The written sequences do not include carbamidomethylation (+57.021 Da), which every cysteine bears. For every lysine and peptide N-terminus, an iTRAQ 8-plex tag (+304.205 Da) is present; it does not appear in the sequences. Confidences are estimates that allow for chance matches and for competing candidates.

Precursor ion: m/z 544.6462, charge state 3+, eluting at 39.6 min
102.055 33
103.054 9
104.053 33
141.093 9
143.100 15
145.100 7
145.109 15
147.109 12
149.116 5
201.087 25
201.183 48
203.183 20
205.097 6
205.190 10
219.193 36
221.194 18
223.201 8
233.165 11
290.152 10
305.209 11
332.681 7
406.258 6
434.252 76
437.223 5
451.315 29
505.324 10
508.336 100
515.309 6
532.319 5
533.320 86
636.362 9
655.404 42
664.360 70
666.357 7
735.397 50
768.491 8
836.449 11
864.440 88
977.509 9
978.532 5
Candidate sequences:
* EVMAELFGK	99%
Modifications: only the fixed ones; Chemical formula: C60[13C]14H122N16[15N]2O20S; Precursor mass error: -2.8 ppm; Explained intensity: 72%; Bond coverage: 8 of 8; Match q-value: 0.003; Protein: Pyruvate dehydrogenase E1 component subunit alpha (pdhA, B0JTH0); Organism: Microcystis aeruginosa; Precursor neutral mass: 1630.917 Da; Cleavage: one end was not made by the enzyme; Order taken from the database: none
Interpreted peaks:
102.055 33 imm(E)
103.054 9 ?
104.053 33 imm(M)
141.093 9 ?
143.100 15 ?
145.100 7 ?
145.109 15 ?
147.109 12 ?
149.116 5 ?
201.087 25 int AE
201.183 48 ?
203.183 20 ?
205.097 6 int FG
205.190 10 ?
219.193 36 ?
221.194 18 ?
223.201 8 ?
233.165 11 ?
290.152 10 ?
305.209 11 intact tag
332.681 7 ?
406.258 6 a1
434.252 76 b1
437.223 5 ?
451.315 29 y1
505.324 10 a2
508.336 100 y2
515.309 6 b2-H2O
532.319 5 ?
533.320 86 b2
636.362 9 a3
655.404 42 y3
664.360 70 b3
666.357 7 ?
735.397 50 b4
768.491 8 y4
836.449 11 a5
864.440 88 b5
977.509 9 ?
978.532 5 ?

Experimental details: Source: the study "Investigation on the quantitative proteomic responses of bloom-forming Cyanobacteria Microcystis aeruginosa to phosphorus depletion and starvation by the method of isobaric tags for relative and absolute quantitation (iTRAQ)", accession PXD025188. Derived from Microcystis aeruginosa. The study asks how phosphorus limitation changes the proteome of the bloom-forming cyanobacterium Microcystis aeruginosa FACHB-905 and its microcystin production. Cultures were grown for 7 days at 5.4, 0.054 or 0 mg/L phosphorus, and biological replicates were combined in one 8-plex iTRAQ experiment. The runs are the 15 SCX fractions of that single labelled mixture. Sample conditions: strain: FACHB-905; material: cells; medium: BG-11 with varied phosphorus; time: 7 days; mixed conditions: phosphorus 5.4 mg/L (2 replicates), 0.054 mg/L (3 replicates), 0 mg/L (3 replicates); fraction: SCX fraction 6. Proteins were digested with trypsin. Which instrument and fragmentation? Q Exactive HF and HCD.